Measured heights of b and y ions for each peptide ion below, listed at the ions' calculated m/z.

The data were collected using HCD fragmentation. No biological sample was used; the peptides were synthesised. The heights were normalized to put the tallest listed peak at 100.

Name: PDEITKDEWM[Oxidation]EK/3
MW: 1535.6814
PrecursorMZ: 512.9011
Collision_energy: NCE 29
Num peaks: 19
147.113 17 y1
213.087 23 b2
276.155 4 y2
342.130 23 b3
400.195 13 b7++
423.191 4 y3
455.214 10 b4
464.717 3 b8++
491.221 12 y7++
541.745 21 y8++
556.261 3 b5
598.287 16 y9++
609.270 21 y4
662.808 50 y10++
720.322 100 y11++
738.313 13 y5
853.340 30 y6
981.435 4 y7
1082.482 13 y8

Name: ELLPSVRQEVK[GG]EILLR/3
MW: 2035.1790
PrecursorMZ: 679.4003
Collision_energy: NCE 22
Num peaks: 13
175.119 1 y1
243.134 21 b2
356.218 11 b3
401.287 1 y3
443.279 1 y6++
643.414 2 y5
697.394 2 b11++
699.415 2 y10++
748.949 1 y11++
792.465 3 y12++
840.991 100 y13++
885.552 1 y6
897.533 15 y14++

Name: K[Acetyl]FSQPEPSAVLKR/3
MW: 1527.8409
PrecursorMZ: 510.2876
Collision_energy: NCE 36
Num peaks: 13
175.119 16 y1
318.181 23 b2
385.748 25 y7++
405.213 13 b3
416.298 7 y3
498.795 3 y9++
515.366 7 y4
533.272 23 b4
586.404 12 y5
673.436 23 y6
770.488 100 y7
899.531 4 y8
996.584 19 y9

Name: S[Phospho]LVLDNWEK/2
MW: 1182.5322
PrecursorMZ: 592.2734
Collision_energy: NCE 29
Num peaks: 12
147.113 7 y1
276.155 5 y2
281.090 7 b2
380.158 21 b3
402.698 1 y6++
452.232 5 y7++
462.235 5 y3
576.278 10 y4
691.305 36 y5
804.389 100 y6
903.457 34 y7
1016.541 3 y8

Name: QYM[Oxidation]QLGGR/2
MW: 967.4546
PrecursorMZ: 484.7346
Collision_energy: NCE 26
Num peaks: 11
175.119 5 y1
232.140 11 y2
289.162 100 y3
292.129 8 b2
339.174 19 y6++
402.246 48 y4
420.705 7 y7++
439.165 23 b3
530.305 55 y5
677.340 33 y6
840.403 6 y7

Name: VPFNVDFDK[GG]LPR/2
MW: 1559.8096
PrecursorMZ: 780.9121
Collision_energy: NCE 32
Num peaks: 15
175.119 7 y1
197.128 22 b2
272.172 22 y2
344.197 5 b3
385.256 8 y3
458.240 25 b4
557.308 9 b5
627.394 26 y4
731.378 54 y11++
742.421 17 y5
889.489 39 y6
1004.516 100 y7
1103.584 35 y8
1217.627 57 y9
1364.696 48 y10

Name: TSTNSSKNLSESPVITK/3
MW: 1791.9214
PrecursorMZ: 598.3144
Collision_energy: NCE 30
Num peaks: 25
147.113 11 y1
189.087 42 b2
248.160 25 y2
279.186 9 y5++
322.703 3 y6++
361.245 17 y3
410.693 1 b8++
430.740 2 y8++
460.313 3 y4
467.235 3 b9++
510.751 2 b10++
557.366 37 y5
644.398 44 y6
667.315 1 b13++
695.383 6 y13++
706.337 4 b7
752.404 13 y14++
773.440 47 y7
802.928 24 y15++
820.380 13 b8
846.444 8 y16++
860.472 100 y8
933.464 4 b9
973.556 15 y9
1087.599 17 y10

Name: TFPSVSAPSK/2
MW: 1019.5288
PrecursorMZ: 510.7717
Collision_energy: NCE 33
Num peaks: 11
147.113 16 y1
234.145 10 y2
249.123 18 b2
331.198 77 y3
386.714 96 y8++
402.235 16 y4
460.248 3 y9++
489.267 33 y5
588.335 29 y6
675.367 77 y7
772.420 100 y8

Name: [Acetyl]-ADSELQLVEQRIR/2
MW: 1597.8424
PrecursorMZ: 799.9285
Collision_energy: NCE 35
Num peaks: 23
175.119 27 y1
229.082 15 b2
288.203 7 y2
316.114 20 b3
400.741 4 y6++
444.304 2 y3
445.157 42 b4
457.283 6 y7++
521.312 8 y8++
558.241 25 b5
572.363 20 y4
577.854 29 y9++
642.375 6 y10++
685.891 100 y11++
701.405 7 y5
743.405 5 y12++
799.383 7 b7
898.452 1 b8
913.558 10 y7
1041.616 8 y8
1154.700 4 y9
1311.654 6 b11
1424.738 3 b12

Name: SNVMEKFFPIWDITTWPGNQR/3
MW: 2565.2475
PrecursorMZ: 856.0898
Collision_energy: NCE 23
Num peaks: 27
175.119 3 y1
202.082 7 b2
286.151 3 y5++
301.151 8 b3
379.191 4 y6++
474.242 4 y4
540.763 5 b9++
561.234 4 b5
571.295 100 y5
690.344 3 b11++
747.858 22 b12++
757.374 38 y6
804.400 8 b13++
836.397 4 b7
854.924 7 b14++
858.422 25 y7
959.469 35 y8
983.466 21 b8
998.487 3 b16++
1072.553 4 y9
1075.524 4 b18++
1133.559 4 y18++
1187.580 7 y10
1193.602 9 b10
1373.660 3 y11
1494.709 7 b12
1607.793 2 b13